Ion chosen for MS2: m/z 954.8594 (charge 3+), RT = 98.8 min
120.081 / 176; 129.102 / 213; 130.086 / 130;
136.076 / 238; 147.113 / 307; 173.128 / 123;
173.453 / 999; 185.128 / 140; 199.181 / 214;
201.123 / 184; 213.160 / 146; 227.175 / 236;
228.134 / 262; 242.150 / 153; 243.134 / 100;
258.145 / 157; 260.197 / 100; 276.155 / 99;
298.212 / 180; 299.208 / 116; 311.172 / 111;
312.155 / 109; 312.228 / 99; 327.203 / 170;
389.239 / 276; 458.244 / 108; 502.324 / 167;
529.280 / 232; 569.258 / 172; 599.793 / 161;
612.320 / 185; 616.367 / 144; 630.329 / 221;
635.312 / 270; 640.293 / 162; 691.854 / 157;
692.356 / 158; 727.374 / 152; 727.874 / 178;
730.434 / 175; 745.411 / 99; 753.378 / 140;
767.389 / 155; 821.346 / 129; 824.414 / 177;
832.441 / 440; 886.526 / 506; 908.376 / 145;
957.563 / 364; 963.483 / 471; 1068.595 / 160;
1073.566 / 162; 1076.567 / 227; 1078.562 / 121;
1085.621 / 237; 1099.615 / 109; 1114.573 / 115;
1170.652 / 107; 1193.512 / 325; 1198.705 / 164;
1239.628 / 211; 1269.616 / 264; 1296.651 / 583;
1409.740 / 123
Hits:
1) EGEFGVLPNHASLVTLLQAGVIDIELK | 0.90
Calculated monoisotopic mass: 2861.5539 Da; Precursor error: +0.9 ppm; Cleavages seen: 9 of 26; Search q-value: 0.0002; Protein match: ATP synthase epsilon chain (atpC, A0AA86ALE6); Organism: Sulfurospirillum multivorans
Marked peaks: y1 (147.113); y2 (260.197); y3 (389.239); y4 (502.324); y6 (730.434); y8 (886.526); y9 (957.563); y10 (1085.621); y11 (1198.705); y1-H2O (129.102); y1-NH3 (130.086); y10-NH3 (1068.595); b15-H2O^2 (767.389); imm(F) (120.081)
Likely co-fragmented peptide: VGAVMATPVDQEALAIGYLMSENIIEK/3 at m/z 954.83, with b3 (228.134); y2 (276.155); b4 (327.203); b5 (458.244); b6 (529.280); y5 (616.367); b7 (630.329); y6 (745.411); y7 (832.441); y8 (963.483); y9 (1076.567); y10 (1239.628); b13 (1269.616); y11 (1296.651); y12 (1409.740)

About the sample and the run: Organisms in this study: Sulfurospirillum multivorans and Sulfurospirillum cavolei NBRC 109482. Protein cleavage by trypsin. Peptides were fragmented with HCD and the spectra were recorded on Orbitrap Fusion.